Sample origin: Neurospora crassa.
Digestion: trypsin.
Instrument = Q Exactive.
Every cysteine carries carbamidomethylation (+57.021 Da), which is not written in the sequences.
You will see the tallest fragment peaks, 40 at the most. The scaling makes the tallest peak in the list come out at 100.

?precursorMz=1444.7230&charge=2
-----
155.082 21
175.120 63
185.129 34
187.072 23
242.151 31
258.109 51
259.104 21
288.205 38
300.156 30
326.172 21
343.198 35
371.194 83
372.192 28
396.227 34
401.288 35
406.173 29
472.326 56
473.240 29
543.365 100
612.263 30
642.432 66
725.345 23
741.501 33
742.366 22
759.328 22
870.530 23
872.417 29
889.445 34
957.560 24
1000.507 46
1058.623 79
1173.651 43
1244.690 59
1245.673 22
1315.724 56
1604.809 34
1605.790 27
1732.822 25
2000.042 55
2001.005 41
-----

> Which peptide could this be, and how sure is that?
LAGEISGNFPGIQCEAADTSEVVAALLR
Probability: 99%
Other possibilities: n/a

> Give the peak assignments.
175.120 is y1, 288.205 is y2, 401.288 is y3, 472.326 is y4, 543.365 is y5, 642.432 is y6, 741.501 is y7, 1058.623 is y10, 1173.651 is y11, 1244.690 is y12, 1315.724 is y13, 1604.809 is y15, 1000.507 is y19++, 185.129 is b2, 242.151 is b3, 371.194 is b4, 889.445 is b9, 725.345 is b8-NH3, 872.417 is b9-NH3, 343.198 is a4, 155.082 is int PG, 187.072 is int GE, 258.109 is int AGE, 259.104 is int SGN, 300.156 is int GEI, 372.192 is int ISGN, 396.227 is int PGIQ, 406.173 is int SGNF

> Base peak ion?
m/z 543.365 is labelled y5, which refers to the last 5 residues (AALLR), charge 1+.